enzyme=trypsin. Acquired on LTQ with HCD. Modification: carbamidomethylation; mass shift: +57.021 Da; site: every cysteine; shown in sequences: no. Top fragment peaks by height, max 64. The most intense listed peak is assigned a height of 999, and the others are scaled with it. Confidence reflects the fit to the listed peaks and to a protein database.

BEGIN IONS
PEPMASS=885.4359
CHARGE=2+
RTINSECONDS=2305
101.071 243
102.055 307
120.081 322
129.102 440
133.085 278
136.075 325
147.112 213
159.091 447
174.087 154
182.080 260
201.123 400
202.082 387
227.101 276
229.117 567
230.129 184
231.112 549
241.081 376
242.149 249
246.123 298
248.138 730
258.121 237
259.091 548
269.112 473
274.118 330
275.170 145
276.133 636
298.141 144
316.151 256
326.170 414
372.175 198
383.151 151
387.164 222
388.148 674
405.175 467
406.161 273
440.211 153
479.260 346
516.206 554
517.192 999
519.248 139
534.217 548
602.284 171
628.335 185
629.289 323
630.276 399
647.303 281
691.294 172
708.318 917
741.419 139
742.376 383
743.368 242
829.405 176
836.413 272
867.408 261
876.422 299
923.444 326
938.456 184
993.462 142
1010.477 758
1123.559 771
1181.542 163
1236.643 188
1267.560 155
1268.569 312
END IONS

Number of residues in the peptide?
15 residues.

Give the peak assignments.
- 182.080: y1 +Y
- 269.112: y2 +S
- 383.151: y3 +N
- 708.318: y6 +PEV
- 836.413: y7 +K
- 923.444: y8 +S
- 1010.477: y9 +S
- 1123.559: y10 +L
- 1236.643: y11 +I
- 276.133: b2 +QF
- 405.175: b3 +E
- 534.217: b4 +E
- 647.303: b5 +I
- 691.294: y6-NH3
- 258.121: b2-H2O
- 387.164: b3-H2O
- 388.148: b3-NH3
- 516.206: b4-H2O
- 517.192: b4-NH3
- 629.289: b5-H2O
- 630.276: b5-NH3
- 742.376: b6-H2O
- 829.405: b7-H2O
- 101.071: a1
- 248.138: a2
- 876.422: p-H2O++
- 174.087: int. NS-CO
- 201.123: int. LS
- 202.082: int. NS
- 227.101: int. PE
- 229.117: int. EV
- 241.081: int. EE-H2O
- 259.091: int. EE
- 326.170: int. PEV
- 372.175: int. EEI
- 406.161: int. FEE
- 440.211: int. PEVN
- 102.055: imm(E)
- 120.081: imm(F)
- 136.075: imm(Y)

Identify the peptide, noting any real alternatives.
QFEEILSSKPEVNSY
Assignment confidence: confident
Lower-ranked matches: none in contention

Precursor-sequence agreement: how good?
The theoretical m/z is 885.4332, which gives an error of +3.0 ppm.

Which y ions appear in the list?
y1, y2, y3, y6, y7, y8, y9, y10 and y11.

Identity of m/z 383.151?
The ion y3 gives the peak at m/z 383.151; it corresponds to the last 3 residues (NSY), charge 1+.

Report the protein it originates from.
Dienelactone hydrolase domain-containing protein (At3g23600, A0A654FBX6), residues 183 to 197 (other genes whose proteins hold it: 3).